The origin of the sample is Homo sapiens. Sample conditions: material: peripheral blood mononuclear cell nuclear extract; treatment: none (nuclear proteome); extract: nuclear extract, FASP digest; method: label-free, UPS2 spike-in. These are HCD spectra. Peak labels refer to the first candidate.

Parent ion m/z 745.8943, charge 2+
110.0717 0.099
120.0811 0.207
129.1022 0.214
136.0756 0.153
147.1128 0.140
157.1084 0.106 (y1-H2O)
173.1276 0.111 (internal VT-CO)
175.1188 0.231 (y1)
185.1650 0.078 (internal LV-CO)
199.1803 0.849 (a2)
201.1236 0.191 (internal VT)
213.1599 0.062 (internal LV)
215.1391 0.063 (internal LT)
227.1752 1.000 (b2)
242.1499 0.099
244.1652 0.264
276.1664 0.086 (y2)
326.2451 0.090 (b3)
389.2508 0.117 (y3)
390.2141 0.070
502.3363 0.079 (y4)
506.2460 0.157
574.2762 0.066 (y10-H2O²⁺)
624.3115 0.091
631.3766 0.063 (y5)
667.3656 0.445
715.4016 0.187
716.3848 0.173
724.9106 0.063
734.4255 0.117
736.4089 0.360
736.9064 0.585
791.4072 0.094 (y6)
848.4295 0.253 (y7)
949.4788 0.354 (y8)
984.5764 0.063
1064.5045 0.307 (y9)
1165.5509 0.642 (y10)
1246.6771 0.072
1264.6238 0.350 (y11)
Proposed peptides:
1) LLVTDTGC(+57.02)EILTR	fairly high, 90%
Modified residues: carbamidomethylation on C8 | Elemental formula: C63H111N17O22S | Calculated monoisotopic mass: 1489.7810 Da | Mass error: -4.7 ppm | Matched intensity: 59% | Bond coverage: 11 of 12 | Protein: Methionine aminopeptidase 1 (METAP1, P53582) | Protein's organism: Homo sapiens | Precursor neutral mass: 1489.774 Da | Stretches of unproven order: none